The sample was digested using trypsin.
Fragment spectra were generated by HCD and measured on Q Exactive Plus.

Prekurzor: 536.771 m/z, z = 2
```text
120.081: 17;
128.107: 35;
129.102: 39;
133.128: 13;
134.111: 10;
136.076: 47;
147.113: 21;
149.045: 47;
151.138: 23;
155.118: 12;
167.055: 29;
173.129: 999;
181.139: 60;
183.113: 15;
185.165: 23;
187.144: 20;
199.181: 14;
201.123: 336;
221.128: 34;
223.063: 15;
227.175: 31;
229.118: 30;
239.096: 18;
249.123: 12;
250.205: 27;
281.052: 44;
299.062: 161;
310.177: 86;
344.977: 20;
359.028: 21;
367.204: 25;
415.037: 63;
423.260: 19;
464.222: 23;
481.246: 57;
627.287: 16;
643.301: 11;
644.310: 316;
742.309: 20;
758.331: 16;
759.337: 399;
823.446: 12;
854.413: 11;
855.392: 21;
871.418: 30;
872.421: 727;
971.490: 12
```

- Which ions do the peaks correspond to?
  181.139 is y1, 367.204 is y3, 481.246 is y4, 644.310 is y5, 759.337 is y6, 872.421 is y7, 971.490 is y8, 201.123 is b2, 464.222 is y4-17, 627.287 is y5-17, 742.309 is y6-17, 854.413 is y7-18, 855.392 is y7-17, 183.113 is b2-18, 173.129 is a2, 229.118 is int ID, 136.076 is immonium Y

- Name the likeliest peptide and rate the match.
  TVIDYNGER[Label:13C(6)], probability 0.99

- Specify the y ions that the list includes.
  y1, y3, y4, y5, y6, y7 and y8.

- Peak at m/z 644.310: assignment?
  At m/z 644.310 the ion is y5, which denotes the last 5 residues (YNGER), charge 1+.

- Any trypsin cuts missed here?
  It has none.

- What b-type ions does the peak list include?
  b2.